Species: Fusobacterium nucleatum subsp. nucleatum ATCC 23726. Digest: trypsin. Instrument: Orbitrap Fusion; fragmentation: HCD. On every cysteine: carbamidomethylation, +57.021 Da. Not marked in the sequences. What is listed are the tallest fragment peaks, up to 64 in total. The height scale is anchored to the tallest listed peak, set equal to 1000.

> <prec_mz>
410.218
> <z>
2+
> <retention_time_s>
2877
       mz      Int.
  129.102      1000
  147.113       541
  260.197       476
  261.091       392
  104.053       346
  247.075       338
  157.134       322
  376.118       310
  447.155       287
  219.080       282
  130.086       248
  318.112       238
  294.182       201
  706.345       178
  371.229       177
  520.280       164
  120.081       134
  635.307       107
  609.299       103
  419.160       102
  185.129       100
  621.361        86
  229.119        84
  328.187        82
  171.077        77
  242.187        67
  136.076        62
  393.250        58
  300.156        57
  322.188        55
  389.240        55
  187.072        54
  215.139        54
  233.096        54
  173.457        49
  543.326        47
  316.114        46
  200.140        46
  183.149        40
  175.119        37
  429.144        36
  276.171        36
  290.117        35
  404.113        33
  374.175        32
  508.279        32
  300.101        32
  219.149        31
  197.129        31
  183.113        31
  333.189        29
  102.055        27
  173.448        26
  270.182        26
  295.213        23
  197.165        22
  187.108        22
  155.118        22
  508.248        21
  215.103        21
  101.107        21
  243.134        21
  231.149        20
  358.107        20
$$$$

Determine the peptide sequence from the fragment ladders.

The precursor at m/z 410.218 with charge 2+ has a neutral mass of 818.421 Da.

y ladder as read from the C-terminus, with water plus a proton (19.018) as the base:
y1 147.113: +128.095 = K
y2 260.197: +113.084 = L/I
y3 389.240: +129.043 = E
y4 520.280: +131.040 = M
y5 635.307: +115.027 = D
y6 706.345: +71.038 = A
From the last y ion up to MH+: 113.08 = L/I

b ions read from the N-terminal end; the starting point is a proton (1.007):
b2 185.129: +184.122 = a mass that would fit A + L/I
b3 300.156: +115.027 = D

The spectrum matches IADMEIK, whose calculated mass is 818.421 Da. The masses do not tell L from I, so that choice is not read from the ladders.

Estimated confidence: 0.99
Peak assignments: 101.107 = immonium K; 102.055 = immonium E; 104.053 = immonium M; 129.102 = y1-H2O; 130.086 = y1-NH3; 147.113 = y1; 157.134 = a2; 185.129 = b2; 242.187 = y2-H2O; 260.197 = y2; 300.156 = b3; 318.112 = int(ADM); 358.107 = int(DME-H2O); 371.229 = y3-H2O; 374.175 = int(MEI); 376.118 = int(DME); 389.240 = y3; 447.155 = int(ADME); 520.280 = y4; 635.307 = y5; 706.345 = y6